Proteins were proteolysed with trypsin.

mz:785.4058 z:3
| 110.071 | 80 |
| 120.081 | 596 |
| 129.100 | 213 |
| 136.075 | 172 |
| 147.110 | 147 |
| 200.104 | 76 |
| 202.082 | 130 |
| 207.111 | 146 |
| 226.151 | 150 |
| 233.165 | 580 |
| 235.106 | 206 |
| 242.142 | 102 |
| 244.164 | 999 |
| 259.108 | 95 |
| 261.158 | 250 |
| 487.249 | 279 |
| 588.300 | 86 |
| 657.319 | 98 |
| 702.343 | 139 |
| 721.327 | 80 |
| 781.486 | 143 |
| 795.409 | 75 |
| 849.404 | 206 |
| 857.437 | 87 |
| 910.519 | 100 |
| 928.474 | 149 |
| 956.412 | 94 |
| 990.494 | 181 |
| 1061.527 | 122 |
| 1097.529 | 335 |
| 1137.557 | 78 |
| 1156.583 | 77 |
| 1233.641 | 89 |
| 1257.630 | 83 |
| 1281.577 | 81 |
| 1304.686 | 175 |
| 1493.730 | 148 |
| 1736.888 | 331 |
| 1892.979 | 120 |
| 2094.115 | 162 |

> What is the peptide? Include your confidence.
IFNSGVFDAVADAHEPIDLVPK
Posterior probability: 0.99

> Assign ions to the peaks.
147.110 is y1 | 244.164 is y2 | 781.486 is y7 | 910.519 is y8 | 1233.641 is y11 | 1304.686 is y12 | 795.409 is y15++ | 1736.888 is y16 | 1892.979 is y18 | 990.494 is y19++ | 261.158 is b2 | 129.100 is y1-H2O | 233.165 is a2 | 202.082 is int. NS | 110.071 is imm(H) | 120.081 is imm(F)